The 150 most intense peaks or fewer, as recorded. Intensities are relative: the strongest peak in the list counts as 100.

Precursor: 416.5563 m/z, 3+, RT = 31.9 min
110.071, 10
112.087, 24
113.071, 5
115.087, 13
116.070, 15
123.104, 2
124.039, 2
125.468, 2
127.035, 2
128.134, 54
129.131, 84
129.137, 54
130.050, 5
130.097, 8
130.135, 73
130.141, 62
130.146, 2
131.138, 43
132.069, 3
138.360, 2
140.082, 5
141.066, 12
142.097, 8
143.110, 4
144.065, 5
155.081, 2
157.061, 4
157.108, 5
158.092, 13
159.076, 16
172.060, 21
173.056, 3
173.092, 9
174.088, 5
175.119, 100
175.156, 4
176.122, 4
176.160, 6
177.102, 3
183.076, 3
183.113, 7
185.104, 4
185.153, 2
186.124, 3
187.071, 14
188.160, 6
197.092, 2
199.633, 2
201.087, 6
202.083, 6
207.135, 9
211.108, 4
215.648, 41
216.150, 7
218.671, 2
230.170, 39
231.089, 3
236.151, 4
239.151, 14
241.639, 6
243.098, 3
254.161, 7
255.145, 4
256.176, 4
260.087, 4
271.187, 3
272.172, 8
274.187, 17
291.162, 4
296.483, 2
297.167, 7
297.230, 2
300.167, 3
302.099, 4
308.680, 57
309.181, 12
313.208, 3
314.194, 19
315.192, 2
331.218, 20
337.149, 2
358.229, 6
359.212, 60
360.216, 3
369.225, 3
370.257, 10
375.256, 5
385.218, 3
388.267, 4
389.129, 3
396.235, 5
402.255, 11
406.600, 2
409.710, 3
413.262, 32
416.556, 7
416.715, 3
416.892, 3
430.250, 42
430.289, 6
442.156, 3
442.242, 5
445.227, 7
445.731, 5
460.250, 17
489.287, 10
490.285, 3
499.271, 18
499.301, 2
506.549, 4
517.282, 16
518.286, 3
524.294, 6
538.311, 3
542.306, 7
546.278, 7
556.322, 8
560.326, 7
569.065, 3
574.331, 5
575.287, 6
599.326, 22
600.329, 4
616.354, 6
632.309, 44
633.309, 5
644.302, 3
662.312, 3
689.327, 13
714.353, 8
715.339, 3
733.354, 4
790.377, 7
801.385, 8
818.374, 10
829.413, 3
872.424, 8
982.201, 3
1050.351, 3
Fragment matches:
* 175.119 = y1 +R
* 331.218 = y2 +R
* 430.289 = y3 +V
* 215.648 = y3++
* 616.354 = y5 +GE
* 308.680 = y5++
* 409.710 = y7++ +SD
* 445.227 = y8++ +A
* 359.212 = b1 +[+229.1629]-E
* 430.250 = b2 +A
* 517.282 = b3 +S
* 632.309 = b4 +D
* 689.327 = b5 +G
* 818.374 = b6 +E
* 157.108 = y1-H2O
* 158.092 = y1-NH3
* 313.208 = y2-H2O
* 314.194 = y2-NH3
* 413.262 = y3-NH3
* 207.135 = y3-NH3++
* 542.306 = y4-NH3
* 599.326 = y5-NH3
* 300.167 = y5-NH3++
* 714.353 = y6-NH3
* 801.385 = y7-NH3
* 872.424 = y8-NH3
* 499.271 = b3-H2O
* 402.255 = a2
* 489.287 = a3
* 790.377 = a6
* 416.556 = precursor+++
* 141.066 = AS-H2O internal
* 159.076 = AS internal
* 173.056 = DG internal
* 187.071 = GE internal
* 256.176 = VR internal
* 260.087 = SDG internal
* 302.099 = DGE internal
* 385.218 = EVR internal
* 389.129 = SDGE internal
* 442.242 = GEVR internal
* 112.087 = imm R-NH3
* 230.170 = intact tag
* 128.134 = tag reporter
* 129.131 = tag reporter
* 129.137 = tag reporter
* 130.135 = tag reporter
* 130.141 = tag reporter
* 130.146 = tag reporter
* 131.138 = tag reporter
* 176.122 = y1 iso1
* 216.150 = y3++ iso1
* 309.181 = y5++ iso1
* 360.216 = b1 iso1
* 416.892 = precursor+++ iso1
* 445.731 = y8++ iso1
* 518.286 = b3 iso1
* 600.329 = y5-NH3 iso1
* 633.309 = b4 iso1
Best match: [+229.1629]-EASDGEVRR 99%
Modified residues: a TMT 6/10/11-plex tag on the N-terminus | Calculated monoisotopic mass: 1246.6469 Da | Precursor error: +0.2 ppm | Matched intensity: 74% | Bonds covered: 8 of 8 | Protein: DnaJ homolog subfamily C member 9 (DNAJC9, Q8WXX5) | Organism: Homo sapiens | Measured neutral mass: 1246.647 Da | Stretches of unproven order: none

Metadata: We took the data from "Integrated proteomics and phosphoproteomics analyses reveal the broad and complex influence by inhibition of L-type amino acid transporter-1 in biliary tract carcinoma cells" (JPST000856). Sample from Homo sapiens. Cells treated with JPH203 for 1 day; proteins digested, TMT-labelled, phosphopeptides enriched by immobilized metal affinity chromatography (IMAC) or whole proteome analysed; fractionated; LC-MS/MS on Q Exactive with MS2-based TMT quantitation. The digesting enzyme was trypsin. The data come from Q Exactive.